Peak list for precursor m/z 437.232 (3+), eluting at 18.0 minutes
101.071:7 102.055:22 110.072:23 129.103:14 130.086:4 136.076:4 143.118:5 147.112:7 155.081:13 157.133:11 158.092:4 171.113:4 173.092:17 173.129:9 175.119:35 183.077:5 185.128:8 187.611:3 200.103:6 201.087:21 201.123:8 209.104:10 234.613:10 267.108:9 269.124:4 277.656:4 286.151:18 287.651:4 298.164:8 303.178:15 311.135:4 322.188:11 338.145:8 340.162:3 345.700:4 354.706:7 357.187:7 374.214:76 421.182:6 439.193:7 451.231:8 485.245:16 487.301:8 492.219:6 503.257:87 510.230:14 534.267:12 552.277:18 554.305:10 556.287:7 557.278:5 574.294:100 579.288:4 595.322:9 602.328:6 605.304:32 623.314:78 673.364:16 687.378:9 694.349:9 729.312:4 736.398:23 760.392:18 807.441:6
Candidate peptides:
#1 IAHETALAEAQR (0.99)
Modifications: none
Share of listed intensity explained: 78%
Cleavages seen: 10 of 11
Measured neutral mass: 1308.674 Da
Identified fragments:
101.071 immonium Q
102.055 immonium E
110.072 immonium H
155.081 int TA-H2O
157.133 a2
158.092 y1-NH3
173.092 int TA
175.119 y1
183.077 int AE-H2O
185.128 b2
187.611 y3²⁺
200.103 int AQ
201.087 int AE
209.104 int AH
267.108 int HE
286.151 y2-NH3
287.651 y5²⁺
303.178 y2
322.188 b3
338.145 int AHE
357.187 y3-NH3
374.214 y3
439.193 int AHET
451.231 b4
485.245 y4-H2O
503.257 y4
534.267 b5-H2O
552.277 b5
556.287 y5-H2O
574.294 y5
595.322 a6
605.304 b6-H2O
623.314 b6
687.378 y6
736.398 b7
807.441 b8

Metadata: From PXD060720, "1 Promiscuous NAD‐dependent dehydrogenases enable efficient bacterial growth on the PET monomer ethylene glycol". Taxonomy: Paracoccus denitrificans SD1. Conditions of this sample: material: cells. Enzymatic digestion was performed using trypsin. Acquisition: HCD on Orbitrap Exploris 480.